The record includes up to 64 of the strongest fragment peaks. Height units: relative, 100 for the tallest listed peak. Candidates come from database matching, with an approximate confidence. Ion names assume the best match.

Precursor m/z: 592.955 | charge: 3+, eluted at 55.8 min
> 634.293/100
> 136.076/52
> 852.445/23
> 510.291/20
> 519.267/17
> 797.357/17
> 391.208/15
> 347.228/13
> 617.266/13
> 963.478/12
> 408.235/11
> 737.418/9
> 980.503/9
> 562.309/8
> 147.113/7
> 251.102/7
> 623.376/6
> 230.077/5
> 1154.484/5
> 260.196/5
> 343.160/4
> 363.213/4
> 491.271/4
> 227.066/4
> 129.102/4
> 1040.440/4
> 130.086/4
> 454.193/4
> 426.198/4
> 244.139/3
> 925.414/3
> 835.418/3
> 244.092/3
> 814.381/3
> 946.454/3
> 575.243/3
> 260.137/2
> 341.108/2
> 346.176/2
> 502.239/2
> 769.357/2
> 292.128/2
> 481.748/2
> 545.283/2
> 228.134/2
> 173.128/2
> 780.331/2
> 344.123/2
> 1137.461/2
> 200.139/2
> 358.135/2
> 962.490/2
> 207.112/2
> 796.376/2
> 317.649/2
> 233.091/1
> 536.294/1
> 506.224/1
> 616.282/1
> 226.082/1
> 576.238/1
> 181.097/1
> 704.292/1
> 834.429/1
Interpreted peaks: 147.113 (y1), 260.196 (y2), 347.228 (y3), 510.291 (y4), 623.376 (y5), 737.418 (y6), 852.445 (y7), 980.503 (y8), 244.139 (b2), 391.208 (b3), 519.267 (b4), 260.137 (b4^2+), 634.293 (b5), 317.649 (b5^2+), 797.357 (b6), 925.414 (b7), 1040.440 (b8), 1154.484 (b9), 129.102 (y1-H2O), 130.086 (y1-NH3), 834.429 (y7-H2O), 835.418 (y7-NH3), 962.490 (y8-H2O), 963.478 (y8-NH3), 481.748 (y8-H2O^2+), 502.239 (b4-NH3), 616.282 (b5-H2O), 617.266 (b5-NH3), 780.331 (b6-NH3), 1137.461 (b9-NH3), 363.213 (a3), 491.271 (a4), 769.357 (a6), 200.139 (int. NI-CO), 228.134 (int. NI), 230.077 (int. DN), 233.091 (int. YS-H2O), 244.092 (int. QD), 251.102 (int. YS), 292.128 (int. YQ), 343.160 (int. DNI), 358.135 (int. QDN), 506.224 (int. DNIY), 136.076 (immonium Y)
Interpretation: RSFQDYQDNIYSIK
Match probability: 99%
Chemical formula: C79H117N21O26 | Calculated mass: 1775.8479 Da | Matched intensity: 87% | Bond coverage: 12 of 13 | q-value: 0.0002 | Observed mass: 1775.843 Da

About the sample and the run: The biological source of the sample is Segatella baroniae B14. Sample conditions: strain: B14; material: cells; medium: M2-B. Cleaved with trypsin. Recorded with HCD fragmentation (instrument: Q Exactive HF).